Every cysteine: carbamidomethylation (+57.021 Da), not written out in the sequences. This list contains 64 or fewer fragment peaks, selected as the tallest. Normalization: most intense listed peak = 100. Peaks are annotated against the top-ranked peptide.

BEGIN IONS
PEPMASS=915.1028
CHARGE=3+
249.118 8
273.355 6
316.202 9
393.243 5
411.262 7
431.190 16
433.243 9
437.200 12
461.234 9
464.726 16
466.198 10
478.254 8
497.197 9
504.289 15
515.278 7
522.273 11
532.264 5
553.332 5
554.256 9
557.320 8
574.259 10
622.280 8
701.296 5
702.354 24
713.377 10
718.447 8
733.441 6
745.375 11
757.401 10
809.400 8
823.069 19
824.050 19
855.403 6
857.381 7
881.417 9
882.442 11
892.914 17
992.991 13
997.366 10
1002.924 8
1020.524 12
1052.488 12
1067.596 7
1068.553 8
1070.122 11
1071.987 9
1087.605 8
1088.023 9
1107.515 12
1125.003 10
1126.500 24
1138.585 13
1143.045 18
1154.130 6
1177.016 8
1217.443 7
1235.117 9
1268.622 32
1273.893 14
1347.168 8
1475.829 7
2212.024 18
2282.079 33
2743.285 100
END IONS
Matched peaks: 881.417 is y_8, 1126.500 is y_10, 2212.024 is y_21, 461.234 is b_4, 855.403 is b_8, 1138.585 is b_11, 745.375 is b_14++, 809.400 is b_16++, 1177.016 is b_23++, 1125.003 is b_22-NH3++, 433.243 is a_4, 2743.285 is parent
ID: FEALAAHDALVELSGAMNTAACSLMK with a sodium ion in place of a proton (+21.982 Da) (unlocalised) (possible, 40%); alternatively something else (possible, 60%)
Neutral mass: 2742.287 Da

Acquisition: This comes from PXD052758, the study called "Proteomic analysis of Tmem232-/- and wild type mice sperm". Sample organism: Mus musculus. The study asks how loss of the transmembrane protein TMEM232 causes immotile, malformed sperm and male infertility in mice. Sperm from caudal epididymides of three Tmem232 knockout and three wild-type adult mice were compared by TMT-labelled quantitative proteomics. Recorded for this sample: material: sperm from caudal epididymis; time: 8 weeks old; multiplexed genotypes: Tmem232 knockout and wild type. Proteins were subjected to digestion with trypsin. Spectra from timsTOF Pro. Fragments with a clear isotope pattern were recalculated as singly charged ions.